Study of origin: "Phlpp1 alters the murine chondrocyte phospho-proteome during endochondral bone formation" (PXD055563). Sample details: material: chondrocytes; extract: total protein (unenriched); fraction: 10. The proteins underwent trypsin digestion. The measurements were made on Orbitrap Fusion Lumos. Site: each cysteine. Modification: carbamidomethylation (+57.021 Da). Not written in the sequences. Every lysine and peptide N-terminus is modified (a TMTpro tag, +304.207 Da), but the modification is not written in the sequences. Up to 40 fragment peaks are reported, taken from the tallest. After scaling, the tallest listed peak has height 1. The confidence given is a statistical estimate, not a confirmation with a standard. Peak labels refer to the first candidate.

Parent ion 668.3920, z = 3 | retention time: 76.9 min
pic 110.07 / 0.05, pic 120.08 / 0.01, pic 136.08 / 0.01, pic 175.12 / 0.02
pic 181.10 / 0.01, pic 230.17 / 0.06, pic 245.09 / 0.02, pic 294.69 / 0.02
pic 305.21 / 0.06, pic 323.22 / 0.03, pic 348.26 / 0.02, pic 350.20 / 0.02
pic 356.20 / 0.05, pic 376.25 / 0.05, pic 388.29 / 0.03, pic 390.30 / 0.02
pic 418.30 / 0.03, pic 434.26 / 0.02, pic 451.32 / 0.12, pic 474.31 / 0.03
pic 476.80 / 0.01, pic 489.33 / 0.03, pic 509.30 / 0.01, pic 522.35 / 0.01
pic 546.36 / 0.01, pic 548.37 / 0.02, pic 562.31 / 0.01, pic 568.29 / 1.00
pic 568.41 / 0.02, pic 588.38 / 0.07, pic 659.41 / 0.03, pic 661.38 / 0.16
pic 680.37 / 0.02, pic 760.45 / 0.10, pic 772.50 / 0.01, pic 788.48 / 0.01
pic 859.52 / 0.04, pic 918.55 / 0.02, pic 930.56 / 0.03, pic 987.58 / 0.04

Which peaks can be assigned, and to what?
| m/z | ion |
|---|---|
| 451.32 | y1 +K |
| 588.38 | y2 +H |
| 294.69 | y2++ |
| 659.41 | y3 +A |
| 772.50 | y4 +L |
| 376.25 | b1 +A |
| 489.33 | b2 +I |
| 546.36 | b3 +G |
| 661.38 | b4 +D |
| 760.45 | b5 +V |
| 859.52 | b6 +V |
| 930.56 | b7 +A |
| 987.58 | b8 +G |
| 348.26 | a1 |
| 110.07 | immonium H |
| 305.21 | cleaved tag |

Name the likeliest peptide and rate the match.
1) AIGDVVAGPM[Oxidation]LAHK (85%)
2) AIGDVVAGP[Oxidation]MLAHK (10%)
The doubt is over which residue is modified.

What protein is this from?
Dihydrolipoyl dehydrogenase, mitochondrial (Dld, O08749), residues 352 to 365.